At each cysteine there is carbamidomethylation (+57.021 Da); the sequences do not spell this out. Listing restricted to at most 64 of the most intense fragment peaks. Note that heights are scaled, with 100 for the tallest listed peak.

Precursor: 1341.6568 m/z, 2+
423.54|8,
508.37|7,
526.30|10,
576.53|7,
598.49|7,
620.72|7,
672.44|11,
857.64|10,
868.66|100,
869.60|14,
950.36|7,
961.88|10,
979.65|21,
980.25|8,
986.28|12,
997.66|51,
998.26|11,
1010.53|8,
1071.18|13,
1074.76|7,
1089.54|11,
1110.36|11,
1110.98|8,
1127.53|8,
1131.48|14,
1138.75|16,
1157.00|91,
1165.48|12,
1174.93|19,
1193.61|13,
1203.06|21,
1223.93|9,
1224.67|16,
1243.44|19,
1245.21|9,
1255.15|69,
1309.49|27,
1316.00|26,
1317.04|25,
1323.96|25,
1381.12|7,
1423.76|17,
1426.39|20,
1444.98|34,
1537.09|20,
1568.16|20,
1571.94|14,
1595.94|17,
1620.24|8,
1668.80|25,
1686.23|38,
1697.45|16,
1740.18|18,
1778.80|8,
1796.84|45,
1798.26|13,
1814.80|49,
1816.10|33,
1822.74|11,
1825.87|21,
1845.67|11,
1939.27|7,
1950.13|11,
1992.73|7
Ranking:
#1 SSPVPEM[Oxidation]LEESQELLEPVVDDVPK (prob. 90%)
Calculated monoisotopic mass: 2681.2993 Da | Bond coverage: 9 of 23 | Organism: Homo sapiens | Observed mass: 2681.299 Da | Residues whose order the peaks leave open: S1-V4, P5-M7, S11-E13, P17-V18, V19-K24
Peak identities: y6 at 672.44, y8 at 868.66, y9 at 997.66, y10 at 1110.98, y11 at 1223.93, y14 at 1568.16, y16 at 1825.87, y17 at 1939.27, y20²⁺ at 1157.00, b8 at 857.64, b15 at 1686.23, b16 at 1814.80, y9-H2O at 979.65, b15-NH3 at 1668.80, b16-H2O at 1796.84, y8 13C at 869.60

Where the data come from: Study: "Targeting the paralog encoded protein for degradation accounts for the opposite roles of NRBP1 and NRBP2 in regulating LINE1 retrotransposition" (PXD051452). This one is from Homo sapiens. CHAPS lysis, anti-NRBP1/2 or IgG immunoprecipitation on Protein G Dynabeads, 4–12% Bis-Tris gel, in-gel trypsin digestion; nanoLC C18 on LTQ Orbitrap XL (TOP5) or Orbitrap Elite (TOP25), data-dependent acquisition. Conditions of this sample: strain: MCF-7; material: cells; extract: immunoprecipitate, in-gel trypsin digest. Protease for the digest: trypsin. Fragment masses are of low resolution, good to about 0.5 m/z.